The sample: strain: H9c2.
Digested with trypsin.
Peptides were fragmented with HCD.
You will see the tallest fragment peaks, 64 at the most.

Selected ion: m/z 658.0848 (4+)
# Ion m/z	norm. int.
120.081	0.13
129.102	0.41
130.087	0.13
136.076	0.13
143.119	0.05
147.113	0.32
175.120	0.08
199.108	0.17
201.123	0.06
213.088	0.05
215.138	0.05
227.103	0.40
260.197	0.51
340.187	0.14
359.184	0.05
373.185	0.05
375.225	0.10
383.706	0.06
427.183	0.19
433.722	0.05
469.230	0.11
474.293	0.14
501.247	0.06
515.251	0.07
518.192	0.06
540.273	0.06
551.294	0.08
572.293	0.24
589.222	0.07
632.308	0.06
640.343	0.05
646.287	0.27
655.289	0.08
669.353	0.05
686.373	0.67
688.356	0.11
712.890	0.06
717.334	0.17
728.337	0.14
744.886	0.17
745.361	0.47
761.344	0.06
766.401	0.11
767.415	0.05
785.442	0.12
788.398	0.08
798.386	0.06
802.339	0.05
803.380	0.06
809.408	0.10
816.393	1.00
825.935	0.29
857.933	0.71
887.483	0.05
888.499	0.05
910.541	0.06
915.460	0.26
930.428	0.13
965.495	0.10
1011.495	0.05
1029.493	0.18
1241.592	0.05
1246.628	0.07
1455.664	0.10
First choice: VKGDMDVAVPEIEGEM(ox)KVPDVDIK [0.99]
Calculated mass: 2628.3027 Da | Precursor mass error: +2.8 ppm | Intensity explained: 74% | Bond coverage: 13 of 23 | Order not fixed by the main ion series: V1-D6, I12-E13, G14-K17, P19-D20
Matched peaks: y1 +K = 147.113; y2 +I = 260.197; y3 +D = 375.225; y4 +V = 474.293; y6 +PD = 686.373; y7 +V = 785.442; y11 = 1246.628; y13++ +IE = 744.886; y14++ +E = 809.408; y15++ +P = 857.933; y15+++ = 572.293; b6 = 646.287; b7 +V = 745.361; b7++ = 373.185; b8 +A = 816.393; b9 +V = 915.460; y1-H2O = 129.102; y1-NH3 = 130.087; y6-NH3 = 669.353; y13-CH4SO++ = 712.890; y15-CH4SO++ = 825.935; b7-NH3 = 728.337; b8-H2O = 798.386; a8 = 788.398; int(PE-CO) = 199.108; int(PD) = 213.088; int(PE) = 227.103; int(PEI) = 340.187; int(PDVD) = 427.183; int(PEIE) = 469.230